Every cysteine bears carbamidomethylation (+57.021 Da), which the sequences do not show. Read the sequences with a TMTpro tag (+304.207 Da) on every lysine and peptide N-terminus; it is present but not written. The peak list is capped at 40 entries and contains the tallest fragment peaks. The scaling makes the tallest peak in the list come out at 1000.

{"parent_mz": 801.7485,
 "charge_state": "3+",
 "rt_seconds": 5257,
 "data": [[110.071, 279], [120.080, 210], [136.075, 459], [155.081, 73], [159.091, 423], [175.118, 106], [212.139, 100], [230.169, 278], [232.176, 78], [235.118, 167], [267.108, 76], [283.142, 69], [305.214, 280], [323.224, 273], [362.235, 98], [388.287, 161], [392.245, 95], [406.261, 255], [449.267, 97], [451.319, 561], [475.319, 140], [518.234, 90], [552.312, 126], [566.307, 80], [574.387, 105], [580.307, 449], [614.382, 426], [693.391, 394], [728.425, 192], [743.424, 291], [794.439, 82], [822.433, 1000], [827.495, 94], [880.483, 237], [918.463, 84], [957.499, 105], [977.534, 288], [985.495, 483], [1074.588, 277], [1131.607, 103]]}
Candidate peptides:
  SGMIEYWTGPPHEYK | confident
Mods: only the fixed ones; Precursor mass error: +0.4 ppm; Explained intensity: 75%; Bonds covered: 13 of 14; Taxon: Mus musculus
Assigned peaks:
mz,ion
822.433,b5
451.319,y1
985.495,b6
136.075,imm. Y
580.307,b3
614.382,y2
159.091,imm. W
693.391,b4
743.424,y3
977.534,y5
305.214,tag ion
110.071,imm. H
1074.588,y6
880.483,y4
235.118,internal PH
552.312,a3
957.499,a6
1131.607,y7
449.267,b2
392.245,b1
794.439,a5
566.307,y7++
267.108,internal HE
155.081,internal GP

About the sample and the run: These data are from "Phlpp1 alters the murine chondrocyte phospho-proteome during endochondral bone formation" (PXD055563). Species of origin: Mus musculus. Proteolysis was carried out with trypsin. The peptides were measured on Orbitrap Fusion Lumos.